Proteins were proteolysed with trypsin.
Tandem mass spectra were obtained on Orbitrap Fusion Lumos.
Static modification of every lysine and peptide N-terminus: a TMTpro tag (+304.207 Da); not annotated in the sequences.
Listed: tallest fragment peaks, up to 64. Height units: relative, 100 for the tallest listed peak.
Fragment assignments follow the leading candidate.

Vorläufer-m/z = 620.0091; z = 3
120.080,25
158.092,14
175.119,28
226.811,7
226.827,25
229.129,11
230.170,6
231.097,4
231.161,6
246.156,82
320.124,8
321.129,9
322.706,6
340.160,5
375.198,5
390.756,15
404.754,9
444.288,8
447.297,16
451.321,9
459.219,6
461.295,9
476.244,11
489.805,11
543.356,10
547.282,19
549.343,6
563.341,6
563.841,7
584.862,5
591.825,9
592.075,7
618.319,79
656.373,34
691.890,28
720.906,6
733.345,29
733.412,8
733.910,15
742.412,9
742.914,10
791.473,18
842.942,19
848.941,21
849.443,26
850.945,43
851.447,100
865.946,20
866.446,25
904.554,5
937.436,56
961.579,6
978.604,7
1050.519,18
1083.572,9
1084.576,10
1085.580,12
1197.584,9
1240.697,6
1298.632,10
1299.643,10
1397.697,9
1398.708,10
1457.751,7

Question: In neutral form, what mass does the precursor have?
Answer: Multiplying (m/z − 1.00728) by 3 gives a neutral mass of 1857.005 Da.

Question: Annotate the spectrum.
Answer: 120.08 imm(F), 158.09 y1-NH3, 175.12 y1, 229.13 y2-NH3, 231.10 internal-TE, 231.16 b1^2, 246.16 y2, 320.12 internal-GFD, 322.71 b3-NH3^2, 375.20 y3, 404.75 b4^2, 459.22 y4-NH3, 461.30 b5^2, 476.24 y4, 489.81 b6^2, 543.36 b2-NH3, 547.28 y5, 563.34 b7^2, 563.84 b7^2 M+1, 618.32 y6, 656.37 b9^2, 691.89 b10^2, 733.35 y7, 733.41 b11-H2O^2, 742.41 b11^2, 742.91 b11^2 M+1, 791.47 b4-NH3, 904.55 b5-NH3, 937.44 y9, 961.58 b6-NH3, 978.60 b6, 1050.52 y10, 1197.58 y11, 1240.70 b8, 1298.63 y12, 1299.64 y12 M+1, 1397.70 y13, 1398.71 y13 M+1

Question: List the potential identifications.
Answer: RVTFLGFDAATEAR (confidence 99%)

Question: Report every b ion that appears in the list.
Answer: b1, b4, b5, b6, b7, b8, b9, b10 and b11.

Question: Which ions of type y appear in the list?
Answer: y1, y2, y3, y4, y5, y6, y7, y9, y10, y11, y12 and y13.